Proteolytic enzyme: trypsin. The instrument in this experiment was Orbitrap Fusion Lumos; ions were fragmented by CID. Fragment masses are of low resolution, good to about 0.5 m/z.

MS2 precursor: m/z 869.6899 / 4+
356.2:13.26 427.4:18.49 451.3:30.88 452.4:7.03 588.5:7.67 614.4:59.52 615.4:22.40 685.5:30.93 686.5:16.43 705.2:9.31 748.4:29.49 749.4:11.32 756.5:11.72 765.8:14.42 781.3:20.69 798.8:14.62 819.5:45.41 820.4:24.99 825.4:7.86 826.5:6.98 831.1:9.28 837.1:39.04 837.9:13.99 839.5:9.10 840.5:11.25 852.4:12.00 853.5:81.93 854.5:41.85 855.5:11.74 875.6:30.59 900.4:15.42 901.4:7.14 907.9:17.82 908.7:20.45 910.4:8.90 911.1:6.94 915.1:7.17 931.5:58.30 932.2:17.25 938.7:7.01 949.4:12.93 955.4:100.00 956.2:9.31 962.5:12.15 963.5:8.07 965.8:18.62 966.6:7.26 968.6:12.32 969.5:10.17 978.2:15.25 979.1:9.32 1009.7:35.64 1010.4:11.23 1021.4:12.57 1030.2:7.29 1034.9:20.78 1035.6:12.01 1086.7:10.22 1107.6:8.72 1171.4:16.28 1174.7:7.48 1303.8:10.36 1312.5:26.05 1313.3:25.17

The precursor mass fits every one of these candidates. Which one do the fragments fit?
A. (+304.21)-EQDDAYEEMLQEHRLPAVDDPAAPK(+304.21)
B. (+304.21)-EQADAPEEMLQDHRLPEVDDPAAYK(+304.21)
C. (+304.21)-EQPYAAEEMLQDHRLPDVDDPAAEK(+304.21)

(+304.21)-EQADAPEEMLQDHRLPEVDDPAAYK(+304.21), candidate B. b and y ions matched: 3 for A, 23 for B and 4 for C.

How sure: 0.99
Peak labels: y_5++ (427.4); y_1 (451.3); y_1 13C (452.4); y_2 (614.4); y_3 (685.5); y_3 13C (686.5); b_4 (748.4); b_4 13C (749.4); y_4 (756.5); b_18+++ (798.8); b_5 (819.5); b_5 13C (820.4); b_19+++ (837.1); y_12++ (839.5); y_5 (853.5); y_5 13C (854.5); y_13++ or b_21+++ (907.9); y_21+++ (910.4); b_22+++ (931.5); y_14++ (965.8); y_6 (968.6); b_14++ (978.2); b_15++ (1034.9); b_8 (1174.7); b_20++ (1312.5)